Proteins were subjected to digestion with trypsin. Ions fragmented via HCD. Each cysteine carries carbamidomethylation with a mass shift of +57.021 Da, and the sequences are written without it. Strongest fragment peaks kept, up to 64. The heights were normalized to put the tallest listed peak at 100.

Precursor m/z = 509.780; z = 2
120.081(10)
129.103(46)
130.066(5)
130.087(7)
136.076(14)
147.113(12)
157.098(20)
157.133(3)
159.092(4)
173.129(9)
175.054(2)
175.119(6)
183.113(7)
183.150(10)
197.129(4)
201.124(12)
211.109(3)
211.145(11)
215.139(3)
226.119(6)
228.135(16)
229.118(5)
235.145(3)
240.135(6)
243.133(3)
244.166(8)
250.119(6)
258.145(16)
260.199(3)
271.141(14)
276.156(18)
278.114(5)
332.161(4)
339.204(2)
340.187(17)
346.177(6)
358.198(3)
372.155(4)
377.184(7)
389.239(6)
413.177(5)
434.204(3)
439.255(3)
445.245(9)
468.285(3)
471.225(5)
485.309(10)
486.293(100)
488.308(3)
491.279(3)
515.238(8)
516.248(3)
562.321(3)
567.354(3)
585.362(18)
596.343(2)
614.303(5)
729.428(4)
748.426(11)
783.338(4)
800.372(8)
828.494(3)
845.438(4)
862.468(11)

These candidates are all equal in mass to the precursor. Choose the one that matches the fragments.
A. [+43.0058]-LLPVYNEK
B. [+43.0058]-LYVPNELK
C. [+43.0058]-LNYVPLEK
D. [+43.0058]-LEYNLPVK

Candidate C.

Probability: 99%
Peak annotations: 129.103 = a1; 130.087 = y1-NH3; 136.076 = immonium Y; 147.113 = y1; 157.098 = b1; 183.150 = internal-PL-CO; 197.129 = internal-VP; 211.145 = internal-PL; 215.139 = internal-LE-CO; 243.133 = internal-LE; 250.119 = internal-NY-CO; 258.145 = y2-H2O; 271.141 = b2; 276.156 = y2; 278.114 = internal-NY; 340.187 = internal-PLE; 377.184 = internal-NYV; 389.239 = y3; 434.204 = b3; 439.255 = internal-VPLE; 468.285 = y4-H2O; 486.293 = y4; 516.248 = b4-NH3; 567.354 = y5-H2O; 585.362 = y5; 748.426 = y6; 845.438 = y7-NH3; 862.468 = y7